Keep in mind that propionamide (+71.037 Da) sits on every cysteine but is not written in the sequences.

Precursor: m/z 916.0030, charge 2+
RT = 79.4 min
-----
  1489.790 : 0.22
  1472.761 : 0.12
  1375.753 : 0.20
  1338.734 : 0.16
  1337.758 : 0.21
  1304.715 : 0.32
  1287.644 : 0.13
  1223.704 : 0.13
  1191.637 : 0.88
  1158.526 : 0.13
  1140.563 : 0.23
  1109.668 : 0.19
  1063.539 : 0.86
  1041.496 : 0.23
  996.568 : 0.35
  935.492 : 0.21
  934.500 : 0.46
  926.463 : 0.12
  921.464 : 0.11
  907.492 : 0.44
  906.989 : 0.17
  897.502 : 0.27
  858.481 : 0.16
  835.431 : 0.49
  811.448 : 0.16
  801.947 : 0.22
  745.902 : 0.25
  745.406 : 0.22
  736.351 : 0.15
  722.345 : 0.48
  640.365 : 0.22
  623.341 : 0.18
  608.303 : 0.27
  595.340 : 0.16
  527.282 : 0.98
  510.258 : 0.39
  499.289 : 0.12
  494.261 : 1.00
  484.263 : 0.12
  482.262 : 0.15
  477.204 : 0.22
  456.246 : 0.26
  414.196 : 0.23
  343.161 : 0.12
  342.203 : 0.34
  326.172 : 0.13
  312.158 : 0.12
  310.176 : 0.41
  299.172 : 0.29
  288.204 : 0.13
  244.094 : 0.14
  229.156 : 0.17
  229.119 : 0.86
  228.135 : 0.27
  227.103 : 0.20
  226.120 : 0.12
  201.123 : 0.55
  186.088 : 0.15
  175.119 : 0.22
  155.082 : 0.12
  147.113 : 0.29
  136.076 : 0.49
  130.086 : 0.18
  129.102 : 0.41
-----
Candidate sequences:
#1 DLLNALKEVINNPSYK (prob. 0.99)
Modified residues: none; Elemental formula: C82H135N21O26; Calculated mass: 1829.9887 Da; Mass error: +1.5 ppm; Explained intensity: 78%; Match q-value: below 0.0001; Observed mass: 1829.991 Da; Stretches of unproven order: P13-S14
Fragment matches: y4+ at 494.261, b5+ at 527.282, y10+ at 1191.637, y9+ at 1063.539, b2+ at 229.119, a2+ at 201.123, y7+ at 835.431, immonium Y at 136.076, y6+ at 722.345, y8+ at 934.500, parent-NH3++ at 907.492, y2+ at 310.176, y1-H2O+ at 129.102, b5-NH3+ at 510.258, b9+ at 996.568, b3+ at 342.203, y11+ at 1304.715, int(LNA) at 299.172, y1+ at 147.113, y5+ at 608.303, b8+ at 897.502, int(LN) at 228.135, b4+ at 456.246, y13++ iso1 at 745.902, y13+ at 1489.790, b6+ at 640.365, y13++ at 745.406, y14++ at 801.947, b12+ at 1337.758, y12+ at 1375.753, b10+ at 1109.668, y1-NH3+ at 130.086, b6-NH3+ at 623.341, parent-H2O++ at 906.989, y15++ at 858.481, int(NA) at 186.088, b11+ at 1223.704, a5+ at 499.289, y13-NH3+ at 1472.761

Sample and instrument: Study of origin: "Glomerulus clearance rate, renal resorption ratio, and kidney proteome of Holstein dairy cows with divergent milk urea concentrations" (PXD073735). The sample was prepared from Bos taurus. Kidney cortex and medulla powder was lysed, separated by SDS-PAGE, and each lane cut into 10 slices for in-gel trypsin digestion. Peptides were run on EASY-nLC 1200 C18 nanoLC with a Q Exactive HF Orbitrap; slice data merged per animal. Recorded for this sample: strain: German Holstein; material: kidney cortex and medulla; medium: total mixed ration, 15% crude protein. Protease used: trypsin. Spectra from Q Exactive HF.